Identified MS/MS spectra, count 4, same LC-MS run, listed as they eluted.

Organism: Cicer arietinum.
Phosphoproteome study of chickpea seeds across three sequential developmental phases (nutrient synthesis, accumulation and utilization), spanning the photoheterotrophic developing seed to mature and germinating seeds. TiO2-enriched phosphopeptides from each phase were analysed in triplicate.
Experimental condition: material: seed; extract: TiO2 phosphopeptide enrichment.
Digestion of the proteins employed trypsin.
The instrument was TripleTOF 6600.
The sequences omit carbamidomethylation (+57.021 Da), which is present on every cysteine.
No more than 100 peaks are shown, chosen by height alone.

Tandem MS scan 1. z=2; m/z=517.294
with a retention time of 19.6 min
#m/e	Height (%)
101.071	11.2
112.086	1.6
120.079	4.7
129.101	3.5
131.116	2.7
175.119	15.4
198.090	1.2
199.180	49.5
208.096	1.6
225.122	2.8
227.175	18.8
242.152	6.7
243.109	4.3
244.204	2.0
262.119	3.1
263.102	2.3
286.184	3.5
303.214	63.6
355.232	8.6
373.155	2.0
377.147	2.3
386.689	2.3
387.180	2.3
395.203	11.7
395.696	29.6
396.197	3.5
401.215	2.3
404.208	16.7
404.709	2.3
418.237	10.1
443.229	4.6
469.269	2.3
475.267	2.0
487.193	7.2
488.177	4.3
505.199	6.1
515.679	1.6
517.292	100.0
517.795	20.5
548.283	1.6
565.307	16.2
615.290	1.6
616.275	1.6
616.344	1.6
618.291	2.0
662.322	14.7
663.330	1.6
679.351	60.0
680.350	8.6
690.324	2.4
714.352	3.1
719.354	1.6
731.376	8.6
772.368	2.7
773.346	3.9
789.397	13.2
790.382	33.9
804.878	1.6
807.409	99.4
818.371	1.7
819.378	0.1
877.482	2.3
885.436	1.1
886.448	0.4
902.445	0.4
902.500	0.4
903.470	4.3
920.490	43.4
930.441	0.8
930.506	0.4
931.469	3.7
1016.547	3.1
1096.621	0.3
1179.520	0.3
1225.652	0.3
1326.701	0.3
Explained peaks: 175.119 y1+, 303.214 y2+, 418.237 y3+, 565.307 y4+, 679.351 y5+, 807.409 y6+, 404.208 y6++, 920.490 y7+, 227.175 b2+, 355.232 b3+, 469.269 b4+, 616.344 b5+, 731.376 b6+, 286.184 y2-NH3+, 401.215 y3-NH3+, 548.283 y4-NH3+, 662.322 y5-NH3+, 789.397 y6-H2O+, 790.382 y6-NH3+, 395.203 y6-H2O++, 395.696 y6-NH3++, 903.470 y7-NH3+, 714.352 b6-NH3+, 199.180 a2+, 517.292 precursor++, 242.152 internal LQ, 243.109 internal QN, 262.119 internal NF, 263.102 internal FD, 377.147 internal NFD, 505.199 internal QNFD, 101.071 Q immonium, 112.086 R-NH3 immonium, 120.079 F immonium, 396.197 y6-NH3++ iso1, 404.709 y6++ iso1, 517.795 precursor++ iso1, 663.330 y5-NH3+ iso1, 680.350 y5+ iso1
ID: LLQNFDKR [very strong, 99%]
Formula: C46H76N14O13

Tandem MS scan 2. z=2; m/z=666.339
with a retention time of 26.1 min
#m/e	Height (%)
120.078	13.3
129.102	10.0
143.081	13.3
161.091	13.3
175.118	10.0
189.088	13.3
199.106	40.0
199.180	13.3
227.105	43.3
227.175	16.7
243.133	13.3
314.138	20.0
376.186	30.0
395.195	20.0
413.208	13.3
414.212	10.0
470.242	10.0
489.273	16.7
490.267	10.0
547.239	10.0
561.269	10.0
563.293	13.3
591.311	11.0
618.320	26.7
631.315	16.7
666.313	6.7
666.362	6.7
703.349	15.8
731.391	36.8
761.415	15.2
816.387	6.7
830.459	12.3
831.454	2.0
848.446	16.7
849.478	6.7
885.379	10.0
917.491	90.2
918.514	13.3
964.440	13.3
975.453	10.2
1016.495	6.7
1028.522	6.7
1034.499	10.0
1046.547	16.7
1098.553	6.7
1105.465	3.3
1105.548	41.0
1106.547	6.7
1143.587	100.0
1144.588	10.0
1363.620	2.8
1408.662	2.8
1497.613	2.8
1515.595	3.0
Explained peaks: 376.186 y3+, 489.273 y4+, 618.320 y5+, 731.391 y6+, 830.459 y7+, 917.491 y8+, 1046.547 y9+, 1143.587 y10+, 189.088 b2+, 129.102 y1-H2O+, 1028.522 y9-H2O+, 563.293 y10-H2O++, 161.091 a2+, 227.105 internal PE, 243.133 internal LE, 314.138 internal PES, 413.208 internal PESV, 1144.588 y10+ iso1
ID: STPESVLELNDK [very strong, 99%]
Formula: C56H94N14O23

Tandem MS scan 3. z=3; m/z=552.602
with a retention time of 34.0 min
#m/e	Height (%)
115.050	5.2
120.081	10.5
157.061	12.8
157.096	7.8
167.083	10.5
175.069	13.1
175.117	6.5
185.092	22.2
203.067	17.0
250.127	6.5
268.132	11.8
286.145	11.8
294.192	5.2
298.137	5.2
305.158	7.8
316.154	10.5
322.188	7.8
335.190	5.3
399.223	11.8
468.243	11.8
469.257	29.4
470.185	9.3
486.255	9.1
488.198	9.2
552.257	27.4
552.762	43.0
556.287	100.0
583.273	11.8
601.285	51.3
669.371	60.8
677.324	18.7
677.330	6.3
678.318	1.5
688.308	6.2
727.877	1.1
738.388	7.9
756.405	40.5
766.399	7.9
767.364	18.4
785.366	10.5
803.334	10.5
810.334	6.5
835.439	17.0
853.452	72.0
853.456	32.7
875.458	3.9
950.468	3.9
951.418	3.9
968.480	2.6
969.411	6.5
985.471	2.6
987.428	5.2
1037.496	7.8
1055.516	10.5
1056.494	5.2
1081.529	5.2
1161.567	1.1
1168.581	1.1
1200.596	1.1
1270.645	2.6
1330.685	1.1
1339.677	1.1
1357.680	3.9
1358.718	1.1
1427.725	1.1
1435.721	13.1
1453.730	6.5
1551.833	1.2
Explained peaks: 175.117 y1+, 322.188 y2+, 469.257 y3+, 556.287 y4+, 669.371 y5+, 335.190 y5++, 756.405 y6+, 853.456 y7+, 968.480 y8+, 1055.516 y9+, 1168.581 y10+, 1453.730 y13+, 203.067 b2+, 488.198 b5+, 601.285 b6+, 688.308 b7+, 803.334 b8+, 987.428 b10+, 305.158 y2-NH3+, 738.388 y6-H2O+, 835.439 y7-H2O+, 950.468 y8-H2O+, 1037.496 y9-H2O+, 1435.721 y13-H2O+, 470.185 b5-H2O+, 583.273 b6-H2O+, 969.411 b10-H2O+, 175.069 a2+, 157.096 internal PS-CO, 167.083 internal PS-H2O, 185.092 internal PS, 399.223 internal PSTL, 486.255 internal PSTLS, 120.081 F immonium
ID: SDPSTLSDPSLSFFR [very strong, 99%]
Formula: C73H110N18O26

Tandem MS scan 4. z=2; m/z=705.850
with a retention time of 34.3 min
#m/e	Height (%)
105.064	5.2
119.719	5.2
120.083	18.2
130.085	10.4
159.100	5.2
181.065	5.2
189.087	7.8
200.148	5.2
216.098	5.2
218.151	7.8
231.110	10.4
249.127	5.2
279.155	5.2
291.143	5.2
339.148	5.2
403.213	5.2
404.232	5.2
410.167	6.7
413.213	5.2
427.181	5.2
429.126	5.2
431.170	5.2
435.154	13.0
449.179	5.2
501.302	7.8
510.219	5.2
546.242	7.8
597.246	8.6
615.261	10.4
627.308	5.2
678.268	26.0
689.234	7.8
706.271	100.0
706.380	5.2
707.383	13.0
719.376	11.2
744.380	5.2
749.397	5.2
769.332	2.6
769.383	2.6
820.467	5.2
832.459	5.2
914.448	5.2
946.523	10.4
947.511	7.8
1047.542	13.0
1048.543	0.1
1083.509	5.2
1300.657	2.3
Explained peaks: 218.151 y2+, 404.232 y3+, 719.376 y6+, 832.459 y7+, 1047.542 y9+, 130.085 y1-NH3+, 189.087 a2+, 120.083 F immonium, 1048.543 y9+ iso1
ID: DTFTNLSEVWAK [strong, 90%]
Formula: C64H95N15O21